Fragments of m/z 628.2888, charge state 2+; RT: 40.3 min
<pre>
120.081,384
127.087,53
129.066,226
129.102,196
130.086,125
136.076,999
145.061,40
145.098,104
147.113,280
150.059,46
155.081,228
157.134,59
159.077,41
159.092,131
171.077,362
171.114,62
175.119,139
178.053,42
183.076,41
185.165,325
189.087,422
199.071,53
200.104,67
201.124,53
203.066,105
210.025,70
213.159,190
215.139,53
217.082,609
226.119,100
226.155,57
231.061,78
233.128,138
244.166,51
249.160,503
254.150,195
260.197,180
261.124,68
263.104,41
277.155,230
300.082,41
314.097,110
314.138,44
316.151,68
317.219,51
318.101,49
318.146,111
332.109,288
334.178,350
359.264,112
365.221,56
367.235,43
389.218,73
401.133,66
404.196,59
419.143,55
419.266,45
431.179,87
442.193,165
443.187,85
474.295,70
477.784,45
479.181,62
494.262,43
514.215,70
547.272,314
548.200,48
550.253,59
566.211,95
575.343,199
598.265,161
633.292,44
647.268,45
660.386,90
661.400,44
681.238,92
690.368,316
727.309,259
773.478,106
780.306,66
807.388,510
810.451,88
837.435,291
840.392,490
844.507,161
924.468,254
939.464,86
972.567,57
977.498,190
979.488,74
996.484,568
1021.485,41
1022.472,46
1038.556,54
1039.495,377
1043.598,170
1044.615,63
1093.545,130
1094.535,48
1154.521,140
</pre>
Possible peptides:
  TDDSFDTDVLK, 99%
Formula: C53H82N12O23 | Theoretical neutral mass: 1254.5616 Da | Precursor error: +1.2 ppm | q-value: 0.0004 | Protein: Thioredoxin 1 (trxA, P0AA27) | Organism: Escherichia coli | Neutral mass: 1254.563 Da | Termini: one end was not made by the enzyme | Residues the ladder does not order: none
Matched peaks: b2 217.08, a2 189.09, F immonium 120.08, y9 1039.50, y6 690.37, y7 837.44, b3 332.11, y1 147.11, y8 924.47, y5 575.34, y1-18 129.10, y2 260.20, y10 1154.52, y1-17 130.09, y3 359.26, b3-18 314.10, b5 566.21, b6 681.24, DTDV internal 431.18, y4 474.30, TDV internal 316.15, b4-18 401.13, FDTD internal 479.18, b4 419.14, b2-18 199.07, b5-18 548.20, y9-17 1022.47, y9-18 1021.49

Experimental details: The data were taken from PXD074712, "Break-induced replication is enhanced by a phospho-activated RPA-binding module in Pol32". Species in the dataset: Escherichia coli and Saccharomyces cerevisiae. Sample details: material: recombinant Trx-Pol32 RBM (aa 248-264) fusion protein expressed in E. coli; treatment: in vitro kinase reaction with TAP-tagged Cdc7. Enzyme used for proteolysis: trypsin. Which instrument and fragmentation? Orbitrap Exploris 480 and HCD.